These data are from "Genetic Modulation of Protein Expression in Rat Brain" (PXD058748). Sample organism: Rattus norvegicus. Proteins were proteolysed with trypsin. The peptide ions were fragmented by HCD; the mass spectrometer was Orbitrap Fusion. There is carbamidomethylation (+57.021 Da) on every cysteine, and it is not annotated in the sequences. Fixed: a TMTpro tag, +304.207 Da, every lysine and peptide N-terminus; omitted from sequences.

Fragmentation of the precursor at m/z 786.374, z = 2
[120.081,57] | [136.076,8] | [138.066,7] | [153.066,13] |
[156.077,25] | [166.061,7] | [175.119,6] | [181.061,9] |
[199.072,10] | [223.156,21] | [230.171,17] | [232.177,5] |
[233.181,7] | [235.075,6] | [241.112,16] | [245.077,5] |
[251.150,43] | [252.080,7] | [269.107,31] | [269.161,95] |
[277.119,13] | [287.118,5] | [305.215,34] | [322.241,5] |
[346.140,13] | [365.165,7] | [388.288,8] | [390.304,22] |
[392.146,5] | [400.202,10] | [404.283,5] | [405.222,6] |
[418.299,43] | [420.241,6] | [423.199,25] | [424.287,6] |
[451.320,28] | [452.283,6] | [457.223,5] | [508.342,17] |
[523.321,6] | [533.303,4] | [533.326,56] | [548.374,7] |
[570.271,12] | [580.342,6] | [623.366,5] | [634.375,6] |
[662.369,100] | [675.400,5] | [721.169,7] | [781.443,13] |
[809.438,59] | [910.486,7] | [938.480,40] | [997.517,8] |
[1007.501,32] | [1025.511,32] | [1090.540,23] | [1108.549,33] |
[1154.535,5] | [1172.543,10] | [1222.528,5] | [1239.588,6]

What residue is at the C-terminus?
Residue: leucine or isoleucine (L/I).

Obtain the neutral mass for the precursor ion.
A neutral mass of 1570.733 Da follows from (m/z − 1.00728) × 2.

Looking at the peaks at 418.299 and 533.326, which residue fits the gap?
Between the peaks lies a gap of 115.027, matching aspartate (D), for which the residue mass is 115.027.

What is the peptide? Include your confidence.
1. IDEFESM(ox)MHL (prob. 99%)

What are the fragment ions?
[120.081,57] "immonium F" | [136.076,8] "?" | [138.066,7] "?" | [153.066,13] "?" |
[156.077,25] "?" | [166.061,7] "?" | [175.119,6] "?" | [181.061,9] "?" |
[199.072,10] "?" | [223.156,21] "?" | [230.171,17] "?" | [232.177,5] "?" |
[233.181,7] "?" | [235.075,6] "int(SM(ox))" | [241.112,16] "int(MH-CO)" | [245.077,5] "int(DE)" |
[251.150,43] "y2-H2O" | [252.080,7] "?" | [269.107,31] "int(MH)" | [269.161,95] "y2" |
[277.119,13] "int(EF)" | [287.118,5] "?" | [305.215,34] "cleaved tag" | [322.241,5] "?" |
[346.140,13] "?" | [365.165,7] "?" | [388.288,8] "?" | [390.304,22] "a1" |
[392.146,5] "int(DEF)" | [400.202,10] "y3" | [404.283,5] "?" | [405.222,6] "?" |
[418.299,43] "b1" | [420.241,6] "?" | [423.199,25] "?" | [424.287,6] "?" |
[451.320,28] "?" | [452.283,6] "?" | [457.223,5] "?" | [508.342,17] "?" |
[523.321,6] "?" | [533.303,4] "?" | [533.326,56] "b2" | [548.374,7] "?" |
[570.271,12] "y5-CH4SO" | [580.342,6] "?" | [623.366,5] "?" | [634.375,6] "a3" |
[662.369,100] "b3" | [675.400,5] "?" | [721.169,7] "?" | [781.443,13] "a4" |
[809.438,59] "b4" | [910.486,7] "a5" | [938.480,40] "b5" | [997.517,8] "a6" |
[1007.501,32] "b6-H2O" | [1025.511,32] "b6" | [1090.540,23] "?" | [1108.549,33] "b7-CH4SO" |
[1154.535,5] "b7-H2O" | [1172.543,10] "b7" | [1222.528,5] "?" | [1239.588,6] "b8-CH4SO"